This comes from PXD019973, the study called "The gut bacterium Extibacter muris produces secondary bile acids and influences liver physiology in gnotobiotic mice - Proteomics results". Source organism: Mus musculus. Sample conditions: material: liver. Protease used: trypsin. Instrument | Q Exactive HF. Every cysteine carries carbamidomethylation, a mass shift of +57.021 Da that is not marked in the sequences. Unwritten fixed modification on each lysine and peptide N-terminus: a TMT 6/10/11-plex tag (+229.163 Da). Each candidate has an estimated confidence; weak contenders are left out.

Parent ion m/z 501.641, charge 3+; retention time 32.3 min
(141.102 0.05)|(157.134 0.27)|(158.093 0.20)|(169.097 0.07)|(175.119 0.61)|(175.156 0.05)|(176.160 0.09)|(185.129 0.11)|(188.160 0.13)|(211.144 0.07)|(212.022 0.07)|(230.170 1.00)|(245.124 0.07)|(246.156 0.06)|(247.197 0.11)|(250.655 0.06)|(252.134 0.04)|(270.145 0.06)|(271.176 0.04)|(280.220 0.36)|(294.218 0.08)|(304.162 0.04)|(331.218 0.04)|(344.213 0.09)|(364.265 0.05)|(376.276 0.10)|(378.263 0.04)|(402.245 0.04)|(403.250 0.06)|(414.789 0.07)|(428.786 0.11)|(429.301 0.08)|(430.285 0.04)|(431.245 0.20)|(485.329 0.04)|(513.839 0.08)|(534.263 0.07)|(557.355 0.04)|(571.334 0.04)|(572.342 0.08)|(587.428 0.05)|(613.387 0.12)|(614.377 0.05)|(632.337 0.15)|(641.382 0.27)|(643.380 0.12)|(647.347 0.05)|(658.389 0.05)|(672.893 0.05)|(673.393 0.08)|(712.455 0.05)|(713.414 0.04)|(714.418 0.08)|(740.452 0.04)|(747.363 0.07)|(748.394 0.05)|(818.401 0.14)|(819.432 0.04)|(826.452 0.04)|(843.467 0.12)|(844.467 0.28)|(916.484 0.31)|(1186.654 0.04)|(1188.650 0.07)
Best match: KPATLGSNTR
Match confidence: 0.99
Modifications: only the fixed ones; Molecular formula: C59[13C]8H117N17[15N]2O19; Calculated mass: 1501.8982 Da
Matched peaks: 158.09 -> y1-NH3, 175.12 -> y1, 230.17 -> whole tag, 252.13 -> PAT-H2O internal, 270.15 -> PAT internal, 294.22 -> b1++, 378.26 -> b3++, 428.79 -> b4++, 485.33 -> b5++, 513.84 -> b6++, 534.26 -> y5, 557.36 -> b7++, 587.43 -> b1, 614.38 -> b8++, 647.35 -> y6, 748.39 -> y7, 819.43 -> y8, 916.48 -> y9